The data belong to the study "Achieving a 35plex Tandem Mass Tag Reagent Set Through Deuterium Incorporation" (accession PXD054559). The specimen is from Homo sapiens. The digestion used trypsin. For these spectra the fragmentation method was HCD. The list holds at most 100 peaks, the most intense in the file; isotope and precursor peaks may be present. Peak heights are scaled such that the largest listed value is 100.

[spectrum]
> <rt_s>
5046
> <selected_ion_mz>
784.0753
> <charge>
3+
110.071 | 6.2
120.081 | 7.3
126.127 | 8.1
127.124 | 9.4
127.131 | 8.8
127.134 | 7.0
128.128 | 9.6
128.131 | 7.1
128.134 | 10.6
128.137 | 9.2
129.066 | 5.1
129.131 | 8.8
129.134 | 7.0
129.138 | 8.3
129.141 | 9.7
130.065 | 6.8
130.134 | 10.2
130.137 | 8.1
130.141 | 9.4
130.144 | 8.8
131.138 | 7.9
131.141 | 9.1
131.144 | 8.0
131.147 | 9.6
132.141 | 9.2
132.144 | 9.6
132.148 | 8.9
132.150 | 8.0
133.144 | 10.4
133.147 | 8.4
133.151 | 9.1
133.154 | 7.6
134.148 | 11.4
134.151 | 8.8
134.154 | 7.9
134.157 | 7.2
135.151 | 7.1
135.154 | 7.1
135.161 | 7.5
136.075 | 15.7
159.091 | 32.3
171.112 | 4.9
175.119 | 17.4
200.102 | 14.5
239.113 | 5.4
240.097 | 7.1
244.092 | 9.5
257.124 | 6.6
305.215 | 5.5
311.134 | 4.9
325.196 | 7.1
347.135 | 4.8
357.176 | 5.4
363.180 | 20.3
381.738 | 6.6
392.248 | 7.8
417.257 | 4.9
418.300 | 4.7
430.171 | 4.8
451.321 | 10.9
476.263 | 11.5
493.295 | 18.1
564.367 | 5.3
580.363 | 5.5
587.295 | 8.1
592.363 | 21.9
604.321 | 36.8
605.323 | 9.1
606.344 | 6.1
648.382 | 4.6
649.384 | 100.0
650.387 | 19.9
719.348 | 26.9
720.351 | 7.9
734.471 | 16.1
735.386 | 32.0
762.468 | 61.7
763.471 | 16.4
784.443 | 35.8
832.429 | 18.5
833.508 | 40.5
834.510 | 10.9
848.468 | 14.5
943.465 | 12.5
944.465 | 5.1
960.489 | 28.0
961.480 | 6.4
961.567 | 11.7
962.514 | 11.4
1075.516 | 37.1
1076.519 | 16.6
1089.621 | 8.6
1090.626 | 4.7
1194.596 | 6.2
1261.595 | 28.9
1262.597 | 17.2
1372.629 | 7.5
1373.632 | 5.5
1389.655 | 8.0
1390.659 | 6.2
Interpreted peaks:
reporter	126.127
reporter	127.124
reporter	127.131
reporter	127.134
reporter	128.128
reporter	128.131
reporter	128.134
reporter	128.137
reporter	129.131
reporter	129.134
reporter	129.138
reporter	129.141
reporter	130.134
reporter	130.137
reporter	130.141
reporter	130.144
reporter	131.138
reporter	131.141
reporter	131.144
reporter	131.147
reporter	132.141
reporter	132.144
reporter	132.148
reporter	132.150
reporter	133.144
reporter	133.147
reporter	133.151
reporter	133.154
reporter	134.148
reporter	134.151
reporter	134.154
reporter	134.157
reporter	135.151
reporter	135.154
reporter	135.161
W immonium	159.091
int(GL)	171.112
y1	175.119
int(AQ)	200.102
int(DQ)	244.092
int(QQ)	257.124
intact tag	305.215
int(DQL)	357.176
y3	363.180
b1	392.248
int(QWD)	430.171
y4	476.263
b2	493.295
a3	564.367
y5-NH3	587.295
b3	592.363
y5	604.321
y5 isotope	605.323
b4	649.384
b4 isotope	650.387
y6	719.348
y6 isotope	720.351
a5	734.471
b5	762.468
b5 isotope	763.471
y7	832.429
b6	833.508
b6 isotope	834.510
y8-NH3	943.465
y8-NH3 isotope	944.465
y8	960.489
b7	961.567
y9	1075.516
y9 isotope	1076.519
b8	1089.621
b8 isotope	1090.626
y10	1261.595
y10 isotope	1262.597
y11-NH3	1372.629
y11-NH3 isotope	1373.632
y11	1389.655
y11 isotope	1390.659
Candidates:
#1 [TMTpro]-STVGLAQQWDQLDQLGMR - 99%
Modifications: a TMTpro tag on the N-terminus
Theoretical neutral mass: 2349.2072 Da
Bonds covered: 16 of 17
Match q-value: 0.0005
Source protein: Spectrin alpha chain, non-erythrocytic 1 (SPTAN1, Q13813)
Neutral mass: 2349.204 Da
Order not fixed by the main ion series: G16-M17